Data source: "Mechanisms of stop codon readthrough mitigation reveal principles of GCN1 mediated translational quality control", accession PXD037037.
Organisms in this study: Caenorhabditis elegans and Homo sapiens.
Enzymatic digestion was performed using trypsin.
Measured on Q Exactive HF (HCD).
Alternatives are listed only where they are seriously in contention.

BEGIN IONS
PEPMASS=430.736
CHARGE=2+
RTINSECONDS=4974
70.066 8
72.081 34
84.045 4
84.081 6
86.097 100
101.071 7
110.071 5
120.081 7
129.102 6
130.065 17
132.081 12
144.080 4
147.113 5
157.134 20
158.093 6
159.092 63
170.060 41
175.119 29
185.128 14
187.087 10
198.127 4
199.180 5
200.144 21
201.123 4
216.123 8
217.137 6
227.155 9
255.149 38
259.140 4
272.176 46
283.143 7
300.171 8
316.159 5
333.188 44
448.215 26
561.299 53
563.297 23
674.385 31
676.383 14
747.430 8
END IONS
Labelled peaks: Imm-V = 72.081 | Imm-E-H2O = 84.045 | Imm-L/I = 86.097 | y(1)-NH3 = 158.093 | Imm-W = 159.092 | y(1) = 175.119 | a(2) = 272.176 | b(2) = 300.171 | y(3)-NH3 = 316.159 | y(3) = 333.188 | y(5) = 561.299 | y(6) = 674.385
Proposed sequence: WLVESAR - high
Source protein: Solute carrier family 22 member 10 (SLC22A10, Q63ZE4) | Location: 278-284